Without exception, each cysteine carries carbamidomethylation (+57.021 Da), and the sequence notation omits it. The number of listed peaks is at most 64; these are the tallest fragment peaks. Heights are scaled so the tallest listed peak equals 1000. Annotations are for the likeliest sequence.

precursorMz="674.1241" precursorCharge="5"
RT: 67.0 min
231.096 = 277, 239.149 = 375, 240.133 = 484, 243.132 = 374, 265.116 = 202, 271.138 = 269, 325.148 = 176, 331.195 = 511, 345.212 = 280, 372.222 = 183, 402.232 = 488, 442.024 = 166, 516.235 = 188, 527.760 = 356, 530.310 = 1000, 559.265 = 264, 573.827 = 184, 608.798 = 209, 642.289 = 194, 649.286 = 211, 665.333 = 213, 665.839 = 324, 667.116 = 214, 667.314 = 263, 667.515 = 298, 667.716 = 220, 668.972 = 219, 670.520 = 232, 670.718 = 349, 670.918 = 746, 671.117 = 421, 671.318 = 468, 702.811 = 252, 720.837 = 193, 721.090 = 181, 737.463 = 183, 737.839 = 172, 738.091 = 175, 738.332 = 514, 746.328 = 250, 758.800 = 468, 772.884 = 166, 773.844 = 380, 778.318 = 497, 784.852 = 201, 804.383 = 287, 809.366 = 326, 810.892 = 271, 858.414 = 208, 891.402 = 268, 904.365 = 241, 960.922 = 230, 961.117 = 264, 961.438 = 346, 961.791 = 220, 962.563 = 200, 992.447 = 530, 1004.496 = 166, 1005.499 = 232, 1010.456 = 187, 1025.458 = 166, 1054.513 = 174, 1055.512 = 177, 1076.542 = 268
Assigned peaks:
239.15: b(2)-H2O
240.13: b(2)-NH3
271.14: internal QAA
331.20: y(3)
402.23: y(4)
516.24: y(15)^3
559.27: b(10)-H2O^2
608.80: b(11)-H2O^2
649.29: internal PVDEAH
665.33: b(12)-H2O^2
665.84: b(12)-NH3^2
670.52: parent-H2O^5
670.72: parent-NH3^5
670.92: parent-NH3^5 iso1
671.12: parent-NH3^5 iso2
671.32: parent-NH3^5 iso3
702.81: y(13)^2
738.33: y(14)^2
746.33: y(7)
772.88: b(14)-NH3^2
773.84: y(15)^2
809.37: y(16)^2
960.92: y(19)^2
1010.46: y(20)^2
1025.46: y(10)
Likeliest peptide: QKTEPVDEAHVLVDSTAAANHQAAHNDDAPSK (0.90)
Formula: C140H220N44O53
Calculated monoisotopic mass: 3365.5872 Da
Precursor mass error: -0.9 ppm
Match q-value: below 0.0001
Residues the ladder does not order: Q1-L12, D14-T16, N20-Q22, A23-H25, N26-D28, P30-K32

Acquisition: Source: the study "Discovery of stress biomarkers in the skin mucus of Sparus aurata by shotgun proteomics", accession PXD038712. Sample organism: Sparus aurata. Protease for the digest: trypsin. Tandem mass spectra were obtained on Q Exactive.